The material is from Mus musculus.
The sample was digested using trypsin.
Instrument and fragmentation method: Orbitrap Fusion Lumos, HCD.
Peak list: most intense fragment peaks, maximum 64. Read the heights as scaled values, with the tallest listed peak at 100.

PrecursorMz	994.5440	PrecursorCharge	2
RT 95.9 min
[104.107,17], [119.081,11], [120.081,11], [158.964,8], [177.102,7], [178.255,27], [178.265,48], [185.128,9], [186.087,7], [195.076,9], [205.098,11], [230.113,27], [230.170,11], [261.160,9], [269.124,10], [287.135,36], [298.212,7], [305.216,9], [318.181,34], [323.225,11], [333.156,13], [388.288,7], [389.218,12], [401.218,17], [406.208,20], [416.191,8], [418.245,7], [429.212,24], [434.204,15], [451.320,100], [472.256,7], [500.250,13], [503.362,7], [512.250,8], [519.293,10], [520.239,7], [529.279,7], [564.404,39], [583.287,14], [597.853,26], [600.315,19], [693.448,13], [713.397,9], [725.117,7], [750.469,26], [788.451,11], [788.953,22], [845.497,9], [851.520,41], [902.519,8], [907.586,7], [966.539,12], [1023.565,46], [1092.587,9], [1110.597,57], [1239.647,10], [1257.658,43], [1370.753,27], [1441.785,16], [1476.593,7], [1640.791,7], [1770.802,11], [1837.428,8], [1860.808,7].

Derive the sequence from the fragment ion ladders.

Precursor at m/z 994.5440 and 2+, hence neutral mass 1987.073 Da.

y series, read from the C-terminus, starting from water plus a proton (19.018):
y1 451.320: +432.302 = K(+304.21)
y2 564.404: +113.084 = L/I
y3 693.448: +129.044 = E
y4 750.469: +57.021 = G
y5 851.520: +101.051 = T
y6 966.539: +115.019 = D
y7 1023.565: +57.026 = G
y8 1110.597: +87.032 = S
y9 1257.658: +147.061 = F
y10 1370.753: +113.095 = L/I
y11 1441.785: +71.032 = A
From the last y ion to the intact peptide (MH+): 546.30 = residues left unassigned

Series: b; read from: N-terminus; start: a proton (1.007):
b2 230.113: +229.106 = possibly Q + T
b3 287.135: +57.022 = G
b4 434.204: +147.069 = F

From b 434.204, y 1441.785 and the neutral mass: 113.10 = L/I

Result: [229.106 Da]GFLALFSGDTGELK(tmtpro), incomplete where a mass is shown. L is written for L/I.

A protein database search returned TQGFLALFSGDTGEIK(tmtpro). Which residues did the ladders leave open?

Gap 229.106 -> TQ (229.106)
The whole peptide comes to 1987.059 Da, against 1987.073 measured.

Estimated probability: 0.90
Identified fragments: 120.081 = imm F; 177.102 = GF-CO internal; 185.128 = LA internal; 186.087 = QG internal; 205.098 = GF internal; 230.113 = b2; 261.160 = FL internal; 269.124 = b3-H2O; 287.135 = b3; 298.212 = LAL internal; 305.216 = whole tag; 318.181 = GFL internal; 333.156 = QGF internal; 389.218 = GFLA internal; 406.208 = a4; 416.191 = b4-H2O; 434.204 = b4; 451.320 = y1; 529.279 = b5-H2O; 564.404 = y2; 600.315 = b6-H2O; 693.448 = y3; 713.397 = b7-H2O; 750.469 = y4; 851.520 = y5; 966.539 = y6; 1023.565 = y7; 1092.587 = y8-H2O; 1110.597 = y8; 1239.647 = y9-H2O; 1257.658 = y9; 1370.753 = y10; 1441.785 = y11